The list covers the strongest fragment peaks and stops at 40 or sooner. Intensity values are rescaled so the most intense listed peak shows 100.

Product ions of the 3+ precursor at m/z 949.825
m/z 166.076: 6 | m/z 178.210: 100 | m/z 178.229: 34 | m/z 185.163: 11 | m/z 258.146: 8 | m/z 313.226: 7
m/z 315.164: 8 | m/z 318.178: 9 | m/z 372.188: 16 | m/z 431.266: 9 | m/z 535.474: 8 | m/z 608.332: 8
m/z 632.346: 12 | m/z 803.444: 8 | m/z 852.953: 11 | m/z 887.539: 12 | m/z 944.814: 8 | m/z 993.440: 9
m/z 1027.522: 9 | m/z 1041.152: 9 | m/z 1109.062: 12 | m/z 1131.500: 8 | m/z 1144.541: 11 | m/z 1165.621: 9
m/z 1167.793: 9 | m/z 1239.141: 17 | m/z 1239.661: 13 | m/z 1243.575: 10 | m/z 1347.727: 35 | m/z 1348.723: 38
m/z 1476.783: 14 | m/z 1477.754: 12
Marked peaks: 318.178 = y3 +GNK, 431.266 = y4 +L, 887.539 = y8, 1347.727 = y12, 1476.783 = y13 +E, 372.188 = b2 +K(gg)E, 632.346 = b4 +FI, 1144.541 = b8, 1243.575 = b9 +V, 1348.723 = y12 isotope
Proposed peptide: K(gg)EFIYYADVKEPESFPFVILGNK (high)
Modifications: a diglycine remnant of ubiquitin on K1; Elemental formula: C136H199N29O38; Monoisotopic mass: 2846.4531 Da; Protein: Ras-related protein Rab-9A (RAB9A, P51151); Measured neutral mass: 2846.453 Da

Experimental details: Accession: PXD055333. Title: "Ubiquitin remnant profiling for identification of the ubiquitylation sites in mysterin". The specimen is from Homo sapiens. Proteolytic enzyme: trypsin. Fragmentation: HCD; instrument: Orbitrap Fusion Lumos.